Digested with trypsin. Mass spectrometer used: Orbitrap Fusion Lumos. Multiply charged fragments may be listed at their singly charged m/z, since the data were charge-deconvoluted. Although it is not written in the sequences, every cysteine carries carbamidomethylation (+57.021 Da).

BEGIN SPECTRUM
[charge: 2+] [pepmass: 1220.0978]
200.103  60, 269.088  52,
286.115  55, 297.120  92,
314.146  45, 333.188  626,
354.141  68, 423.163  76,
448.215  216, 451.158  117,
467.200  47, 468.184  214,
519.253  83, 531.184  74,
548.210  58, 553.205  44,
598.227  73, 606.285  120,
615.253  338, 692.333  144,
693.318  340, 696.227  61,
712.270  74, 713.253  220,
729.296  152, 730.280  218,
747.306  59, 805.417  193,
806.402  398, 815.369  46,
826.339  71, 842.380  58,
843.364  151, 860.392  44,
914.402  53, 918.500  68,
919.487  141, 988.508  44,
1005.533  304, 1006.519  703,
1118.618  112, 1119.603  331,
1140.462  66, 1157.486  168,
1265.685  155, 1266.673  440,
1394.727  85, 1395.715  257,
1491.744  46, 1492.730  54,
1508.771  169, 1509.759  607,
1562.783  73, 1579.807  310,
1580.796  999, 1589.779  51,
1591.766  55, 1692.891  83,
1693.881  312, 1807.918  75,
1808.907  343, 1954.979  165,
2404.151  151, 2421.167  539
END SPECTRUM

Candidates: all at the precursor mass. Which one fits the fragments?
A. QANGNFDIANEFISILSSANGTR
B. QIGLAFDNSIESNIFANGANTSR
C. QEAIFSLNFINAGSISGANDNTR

A
The b and y ions that match come to 17 for A, 1 for B and 2 for C.

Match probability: 99%
Fragment matches: y3 333.19 | b6-NH3 615.25 | y15 1579.81 | y10 1005.53 | b7-NH3 730.28 | b5-NH3 468.18 | y8 805.42 | y14 1508.77 | b11-NH3 1157.49 | y18 1954.98 | y12 1265.69 | b7-H2O 729.30 | b8-NH3 843.36 | y7 692.33 | y11 1118.62 | b3-NH3 297.12 | y13 1394.73 | y16 1692.89 | y17 1807.92 | y15-NH3 1562.78 | b4-NH3 354.14 | y9 918.50 | b2 200.10 | b7 747.31 | b8-H2O 842.38 | int NGN 286.12 | b9-NH3 914.40 | b5-H2O 467.20 | y14-NH3 1491.74 | b3 314.15 | y10-NH3 988.51 | b8 860.39